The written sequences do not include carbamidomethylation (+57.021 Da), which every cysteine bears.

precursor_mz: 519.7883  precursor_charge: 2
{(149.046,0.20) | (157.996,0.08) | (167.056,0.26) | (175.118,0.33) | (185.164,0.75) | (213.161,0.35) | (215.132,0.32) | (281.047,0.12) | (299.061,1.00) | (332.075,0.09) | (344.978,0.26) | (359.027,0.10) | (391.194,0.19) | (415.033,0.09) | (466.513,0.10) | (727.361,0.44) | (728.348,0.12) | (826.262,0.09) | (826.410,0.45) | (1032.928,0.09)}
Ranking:
#1 VIVSAAHADR 0.90
Formula: C44H75N15O14
Precursor mass error: +0.2 ppm
Intensity explained: 43%
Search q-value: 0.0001
From protein: UPF0603 protein Rv2345 (Rv2345, P9WFJ5)
Position in protein: 292-301
Order not fixed by the main ion series: V1-I2, S4-D9
Peaks accounted for:
185.164 a2
826.410 y8
727.361 y7
213.161 b2
175.118 y1

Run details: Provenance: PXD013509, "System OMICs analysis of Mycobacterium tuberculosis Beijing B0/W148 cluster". The sample was taken from Mycobacterium tuberculosis. Sample details: material: cells; medium: Middlebrook 7H9 with OADC; extract: whole-cell lysate, in-gel trypsin digest. Proteins were proteolysed with trypsin. MS/MS acquired on Q Exactive.